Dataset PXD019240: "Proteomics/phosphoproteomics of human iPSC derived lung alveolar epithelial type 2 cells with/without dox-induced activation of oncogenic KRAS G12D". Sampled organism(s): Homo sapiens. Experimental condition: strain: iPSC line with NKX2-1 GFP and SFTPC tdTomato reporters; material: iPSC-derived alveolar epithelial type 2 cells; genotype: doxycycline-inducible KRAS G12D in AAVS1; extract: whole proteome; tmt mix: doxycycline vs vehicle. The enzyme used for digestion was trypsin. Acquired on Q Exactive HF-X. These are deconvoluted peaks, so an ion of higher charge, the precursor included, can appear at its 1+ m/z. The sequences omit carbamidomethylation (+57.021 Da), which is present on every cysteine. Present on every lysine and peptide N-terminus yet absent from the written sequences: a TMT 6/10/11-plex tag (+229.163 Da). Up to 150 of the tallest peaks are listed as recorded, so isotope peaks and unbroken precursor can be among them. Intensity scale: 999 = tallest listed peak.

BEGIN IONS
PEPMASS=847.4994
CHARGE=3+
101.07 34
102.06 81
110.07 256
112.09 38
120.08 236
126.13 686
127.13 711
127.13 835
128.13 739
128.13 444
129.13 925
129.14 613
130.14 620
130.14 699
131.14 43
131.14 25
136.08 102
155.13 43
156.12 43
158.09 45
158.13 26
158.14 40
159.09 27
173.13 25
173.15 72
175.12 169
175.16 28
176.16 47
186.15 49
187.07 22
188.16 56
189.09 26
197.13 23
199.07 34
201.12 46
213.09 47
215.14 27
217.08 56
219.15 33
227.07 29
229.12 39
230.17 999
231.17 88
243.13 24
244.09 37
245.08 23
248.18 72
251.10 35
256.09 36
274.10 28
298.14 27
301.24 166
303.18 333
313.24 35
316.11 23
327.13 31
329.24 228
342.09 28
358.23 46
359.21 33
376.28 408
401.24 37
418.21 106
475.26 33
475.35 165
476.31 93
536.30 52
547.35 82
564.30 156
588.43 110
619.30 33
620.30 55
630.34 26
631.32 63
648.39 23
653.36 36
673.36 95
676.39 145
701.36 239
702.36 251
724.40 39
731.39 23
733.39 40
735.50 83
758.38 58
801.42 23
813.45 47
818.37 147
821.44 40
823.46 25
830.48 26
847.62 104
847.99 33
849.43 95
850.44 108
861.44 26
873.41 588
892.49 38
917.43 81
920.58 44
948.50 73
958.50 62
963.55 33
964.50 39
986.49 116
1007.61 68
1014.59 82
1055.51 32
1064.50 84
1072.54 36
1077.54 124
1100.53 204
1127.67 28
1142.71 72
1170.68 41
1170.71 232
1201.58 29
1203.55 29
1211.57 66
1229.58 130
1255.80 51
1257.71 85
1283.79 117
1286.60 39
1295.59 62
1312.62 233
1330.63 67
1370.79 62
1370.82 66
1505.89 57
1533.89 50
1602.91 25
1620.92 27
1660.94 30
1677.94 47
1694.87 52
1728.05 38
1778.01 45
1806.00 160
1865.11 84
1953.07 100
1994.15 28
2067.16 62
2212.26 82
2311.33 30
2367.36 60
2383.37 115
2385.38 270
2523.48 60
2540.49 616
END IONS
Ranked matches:
1) VFAEHKISYSGQFLVK (99%)
Formula: C112[13C]12H193N24[15N]3O29
Cleavages seen: 15 of 15
Protein: Insulin-like growth factor 2 mRNA-binding protein 1 (IGF2BP1, Q9NZI8)
Position in protein: 21-36
Observed mass: 2539.476 Da
Residues the ladder does not order: none
Peaks accounted for: 101.07 Imm-Q | 102.06 Imm-E | 110.07 Imm-H | 120.08 Imm-F | 126.13 reporter | 127.13 reporter | 127.13 reporter | 128.13 reporter | 128.13 reporter | 129.13 reporter | 129.14 reporter | 130.14 reporter | 130.14 reporter | 131.14 reporter | 131.14 reporter | 136.08 Imm-Y | 230.17 whole tag | 231.17 whole tag isotope | 301.24 a1 | 329.24 b1 | 376.28 y1 | 475.35 y2 | 476.31 b2 | 547.35 b3 | 588.43 y3 | 648.39 a4 | 676.39 b4 | 735.50 y4 | 813.45 b5 | 830.48 b11-H2O 2+ | 920.58 y6 | 1007.61 y7 | 1142.71 a6 | 1170.68 y8 | 1170.71 b6 | 1255.80 a7 | 1257.71 y9 | 1283.79 b7 | 1370.79 y10 | 1370.82 b8 | 1505.89 a9 | 1533.89 b9 | 1602.91 b10-H2O | 1620.92 b10 | 1677.94 b11 | 1728.05 y11 | 1778.01 a12 | 1806.00 b12 | 1865.11 y12 | 1953.07 b13 | 1994.15 y13 | 2212.26 y15 | 2540.49 p